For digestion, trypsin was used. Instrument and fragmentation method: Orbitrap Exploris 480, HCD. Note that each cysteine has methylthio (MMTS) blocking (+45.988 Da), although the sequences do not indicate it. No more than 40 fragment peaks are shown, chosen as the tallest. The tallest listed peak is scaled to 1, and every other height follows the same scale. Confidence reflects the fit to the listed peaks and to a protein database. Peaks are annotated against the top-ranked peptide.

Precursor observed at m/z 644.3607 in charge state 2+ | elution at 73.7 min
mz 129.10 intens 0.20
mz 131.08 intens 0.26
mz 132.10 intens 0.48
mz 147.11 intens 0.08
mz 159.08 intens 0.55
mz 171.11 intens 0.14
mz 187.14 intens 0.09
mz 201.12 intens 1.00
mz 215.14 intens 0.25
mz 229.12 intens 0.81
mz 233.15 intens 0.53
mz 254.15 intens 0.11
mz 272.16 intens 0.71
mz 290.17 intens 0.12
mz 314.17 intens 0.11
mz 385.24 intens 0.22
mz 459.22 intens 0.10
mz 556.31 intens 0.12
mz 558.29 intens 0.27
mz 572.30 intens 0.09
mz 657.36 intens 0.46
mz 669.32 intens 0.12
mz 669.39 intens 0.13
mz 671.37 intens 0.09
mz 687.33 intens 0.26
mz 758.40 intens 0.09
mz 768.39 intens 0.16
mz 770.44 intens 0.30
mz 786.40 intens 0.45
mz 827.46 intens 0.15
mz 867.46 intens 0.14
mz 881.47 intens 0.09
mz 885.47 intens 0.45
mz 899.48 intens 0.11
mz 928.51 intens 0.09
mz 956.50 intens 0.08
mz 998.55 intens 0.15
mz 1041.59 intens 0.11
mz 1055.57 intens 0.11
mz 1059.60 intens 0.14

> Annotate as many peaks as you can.
y1 +L = 132.10, y2 +T = 233.15, y3 +G = 290.17, y11 = 1059.60, b2 +VE = 229.12, b6 = 572.30, b7 +D = 687.33, b8 +V = 786.40, b9 +V = 885.47, b10 +L = 998.55, b11 +G = 1055.57, y2-H2O = 215.14, y3-H2O = 272.16, y4-H2O = 385.24, y11-H2O = 1041.59, b7-H2O = 669.32, b8-H2O = 768.39, b9-H2O = 867.46, a2 = 201.12, a8 = 758.40, int(TG-CO) = 131.08, int(TG) = 159.08, int(LG) = 171.11, int(DVV) = 314.17

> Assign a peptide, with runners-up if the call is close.
  VETGGKDVVLGTL, probability 99%

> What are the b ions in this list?
b2, b6, b7, b8, b9, b10 and b11.

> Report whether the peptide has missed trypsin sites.
1 altogether: after K6.